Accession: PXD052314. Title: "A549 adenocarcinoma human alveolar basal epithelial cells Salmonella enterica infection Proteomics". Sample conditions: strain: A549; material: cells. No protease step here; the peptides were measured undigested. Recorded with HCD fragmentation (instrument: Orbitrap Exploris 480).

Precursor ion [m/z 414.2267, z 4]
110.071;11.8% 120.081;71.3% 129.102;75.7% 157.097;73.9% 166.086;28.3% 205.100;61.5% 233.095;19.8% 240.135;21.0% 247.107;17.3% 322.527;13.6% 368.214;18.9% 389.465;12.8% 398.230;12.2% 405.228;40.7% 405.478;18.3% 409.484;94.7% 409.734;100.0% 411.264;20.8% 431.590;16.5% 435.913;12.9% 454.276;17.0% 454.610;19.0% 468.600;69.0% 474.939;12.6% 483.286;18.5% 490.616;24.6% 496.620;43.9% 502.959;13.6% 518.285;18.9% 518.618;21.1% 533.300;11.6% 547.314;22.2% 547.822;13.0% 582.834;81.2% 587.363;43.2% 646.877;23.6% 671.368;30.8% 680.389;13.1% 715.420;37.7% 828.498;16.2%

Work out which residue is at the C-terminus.
Valine, V.

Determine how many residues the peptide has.
The peptide is 16 residues long.

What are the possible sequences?
- TMEKAGAHLQGGAKRV (firm)

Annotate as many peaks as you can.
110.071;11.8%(imm(H)) 120.081;71.3%(?) 129.102;75.7%(?) 157.097;73.9%(?) 166.086;28.3%(?) 205.100;61.5%(a(2)) 233.095;19.8%(b(2)) 240.135;21.0%(?) 247.107;17.3%(?) 322.527;13.6%(y(9)^3) 368.214;18.9%(?) 389.465;12.8%(?) 398.230;12.2%(?) 405.228;40.7%(?) 405.478;18.3%(?) 409.484;94.7%(?) 409.734;100.0%(?) 411.264;20.8%(?) 431.590;16.5%(y(13)^3) 435.913;12.9%(?) 454.276;17.0%(?) 454.610;19.0%(?) 468.600;69.0%(?) 474.939;12.6%(?) 483.286;18.5%(y(9)^2) 490.616;24.6%(?) 496.620;43.9%(?) 502.959;13.6%(?) 518.285;18.9%(y(15)^3) 518.618;21.1%(y(15)^3+i) 533.300;11.6%(?) 547.314;22.2%(y(11)^2) 547.822;13.0%(?) 582.834;81.2%(y(12)^2) 587.363;43.2%(y(6)) 646.877;23.6%(y(13)^2) 671.368;30.8%(?) 680.389;13.1%(?) 715.420;37.7%(y(7)) 828.498;16.2%(y(8))

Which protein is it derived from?
Glyceraldehyde-3-phosphate dehydrogenase (GAPDH, P04406, Homo sapiens), residues 104 to 119.

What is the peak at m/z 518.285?
Assignment for m/z 518.285: y(15)^3, i.e. the last 15 residues (MEKAGAHLQGGAKRV), charge 3+.